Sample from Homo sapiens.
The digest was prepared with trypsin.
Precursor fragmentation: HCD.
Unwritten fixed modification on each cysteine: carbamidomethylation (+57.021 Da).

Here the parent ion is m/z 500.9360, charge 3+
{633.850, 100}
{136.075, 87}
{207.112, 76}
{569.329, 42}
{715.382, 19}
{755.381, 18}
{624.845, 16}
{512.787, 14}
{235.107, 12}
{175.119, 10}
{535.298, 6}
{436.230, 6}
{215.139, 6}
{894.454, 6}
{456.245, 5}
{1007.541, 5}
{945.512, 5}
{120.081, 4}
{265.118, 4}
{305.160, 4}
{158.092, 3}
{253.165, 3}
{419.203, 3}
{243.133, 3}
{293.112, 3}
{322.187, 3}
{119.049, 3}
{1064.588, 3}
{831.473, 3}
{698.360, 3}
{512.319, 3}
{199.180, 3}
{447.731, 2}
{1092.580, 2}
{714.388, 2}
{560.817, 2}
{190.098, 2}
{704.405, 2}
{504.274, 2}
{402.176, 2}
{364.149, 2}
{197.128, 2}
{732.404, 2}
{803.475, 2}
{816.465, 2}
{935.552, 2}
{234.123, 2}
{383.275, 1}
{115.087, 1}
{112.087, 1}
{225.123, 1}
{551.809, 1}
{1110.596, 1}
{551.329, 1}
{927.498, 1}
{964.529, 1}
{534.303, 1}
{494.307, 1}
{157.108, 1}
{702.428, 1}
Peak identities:
mz,ion
175.119,y1
322.187,y2
436.230,y3
535.298,y4
698.360,y5
755.381,y6
456.245,y7++
512.787,y8++
569.329,y9++
633.850,y10++
715.382,y11++
235.107,b2
364.149,b3
157.108,y1-H2O
158.092,y1-NH3
305.160,y2-NH3
419.203,y3-NH3
894.454,y7-NH3
447.731,y7-NH3++
1007.541,y8-NH3
504.274,y8-NH3++
560.817,y9-NH3++
624.845,y10-H2O++
207.112,a2
215.139,EL-CO internal
225.123,EL-H2O internal
243.133,EL internal
265.118,YE-CO internal
293.112,YE internal
383.275,LLR internal
512.319,ELLR internal
112.087,immonium R-NH3
120.081,immonium F
136.075,immonium Y
Best hit: AYELLRGYVNFR
Estimated confidence: firm, 99%
Next best: none found
Modified residues: none; Elemental formula: C70H105N19O18; Calculated monoisotopic mass: 1499.7885 Da; Mass error: -1.5 ppm; Bond coverage: 11 of 11; Source protein: Retinaldehyde-binding protein 1 (RLBP1, P12271); Location: 110-121; Organism: Homo sapiens; Precursor neutral mass: 1499.786 Da; Stretches of unproven order: none